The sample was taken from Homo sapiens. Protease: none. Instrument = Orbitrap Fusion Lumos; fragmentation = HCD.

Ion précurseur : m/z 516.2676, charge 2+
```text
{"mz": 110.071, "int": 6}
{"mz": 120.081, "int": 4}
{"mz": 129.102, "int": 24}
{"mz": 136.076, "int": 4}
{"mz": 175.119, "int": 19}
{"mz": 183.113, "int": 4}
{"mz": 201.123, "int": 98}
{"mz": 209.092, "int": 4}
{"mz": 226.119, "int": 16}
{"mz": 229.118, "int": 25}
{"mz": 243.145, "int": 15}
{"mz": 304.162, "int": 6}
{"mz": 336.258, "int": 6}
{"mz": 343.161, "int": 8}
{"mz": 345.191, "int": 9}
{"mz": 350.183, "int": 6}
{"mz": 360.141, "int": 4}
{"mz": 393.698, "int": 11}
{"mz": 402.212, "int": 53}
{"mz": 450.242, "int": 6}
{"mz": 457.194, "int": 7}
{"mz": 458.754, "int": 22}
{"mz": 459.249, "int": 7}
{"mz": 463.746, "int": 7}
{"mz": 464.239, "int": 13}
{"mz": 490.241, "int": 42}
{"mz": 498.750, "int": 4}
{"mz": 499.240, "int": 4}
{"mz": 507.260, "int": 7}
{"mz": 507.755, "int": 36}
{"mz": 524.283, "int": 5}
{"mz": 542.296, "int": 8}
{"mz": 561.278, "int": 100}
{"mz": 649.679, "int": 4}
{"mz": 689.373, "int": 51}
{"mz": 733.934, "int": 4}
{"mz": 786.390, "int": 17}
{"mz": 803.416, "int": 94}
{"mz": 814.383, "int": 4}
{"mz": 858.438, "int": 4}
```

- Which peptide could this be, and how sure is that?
  DINKAWER
Assignment confidence: 0.99

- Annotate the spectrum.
  561.278 (y4+); 201.123 (a2+); 803.416 (y6+); 402.212 (y6++); 689.373 (y5+); 490.241 (y3+); 507.755 (precursor-NH3++); 229.118 (b2+); 458.754 (y7++); 175.119 (y1+); 786.390 (y6-NH3+); 243.145 (int. NK); 393.698 (y6-NH3++); 345.191 (y5++); 343.161 (b3+); 542.296 (b5+); 507.260 (precursor-H2O++); 450.242 (y7-NH3++); 304.162 (y2+); 524.283 (b5-H2O+)

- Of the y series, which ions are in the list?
  y1, y2, y3, y4, y5, y6 and y7.

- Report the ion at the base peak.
  Assignment for m/z 561.278: y4+, i.e. the last 4 residues (AWER), charge 1+.

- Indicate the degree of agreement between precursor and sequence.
  Theoretical m/z 516.2671; mass error +1.0 ppm.

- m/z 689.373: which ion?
  What appears at m/z 689.373 is y5+, namely the last 5 residues (KAWER), charge 1+.